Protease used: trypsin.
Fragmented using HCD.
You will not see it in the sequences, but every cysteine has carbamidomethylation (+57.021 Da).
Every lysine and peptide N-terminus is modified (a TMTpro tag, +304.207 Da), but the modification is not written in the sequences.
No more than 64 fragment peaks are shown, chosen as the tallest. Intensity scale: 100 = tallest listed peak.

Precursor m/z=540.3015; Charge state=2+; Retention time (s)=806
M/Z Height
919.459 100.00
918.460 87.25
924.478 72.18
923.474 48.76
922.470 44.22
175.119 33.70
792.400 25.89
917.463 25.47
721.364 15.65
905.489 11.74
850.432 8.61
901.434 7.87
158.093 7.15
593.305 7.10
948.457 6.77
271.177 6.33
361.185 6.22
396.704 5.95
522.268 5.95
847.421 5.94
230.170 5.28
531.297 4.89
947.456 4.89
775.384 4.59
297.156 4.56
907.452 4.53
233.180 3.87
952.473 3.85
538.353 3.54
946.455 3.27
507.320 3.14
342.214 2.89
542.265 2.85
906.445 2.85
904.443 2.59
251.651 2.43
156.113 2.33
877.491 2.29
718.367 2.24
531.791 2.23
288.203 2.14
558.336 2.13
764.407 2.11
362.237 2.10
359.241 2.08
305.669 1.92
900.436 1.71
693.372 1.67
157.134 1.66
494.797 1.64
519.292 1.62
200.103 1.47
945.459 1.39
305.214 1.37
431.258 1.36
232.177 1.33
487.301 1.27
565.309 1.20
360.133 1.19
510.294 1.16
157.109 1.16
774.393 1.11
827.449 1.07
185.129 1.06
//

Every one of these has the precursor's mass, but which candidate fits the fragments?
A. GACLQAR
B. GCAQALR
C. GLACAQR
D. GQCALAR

Answer B: GCAQALR. How many b and y ions does each candidate match? 6 for A, 12 for B, 4 for C and 6 for D.

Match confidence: 99%
Matched peaks:
y(1)-H2O 157.11
y(1)-NH3 158.09
y(1) 175.12
y(2)-NH3 271.18
y(2) 288.20
intact tag 305.21
y(3)-NH3 342.21
y(3) 359.24
internal-CAQ 360.13
b(1) 362.24
y(4) 487.30
b(2) 522.27
prec-H2O²⁺ 531.30
prec-NH3²⁺ 531.79
y(5) 558.34
a(3) 565.31
b(3) 593.31
a(4) 693.37
y(6) 718.37
b(4) 721.36
a(5) 764.41
b(5)-H2O 774.39
b(5) 792.40
a(6) 877.49
b(6) 905.49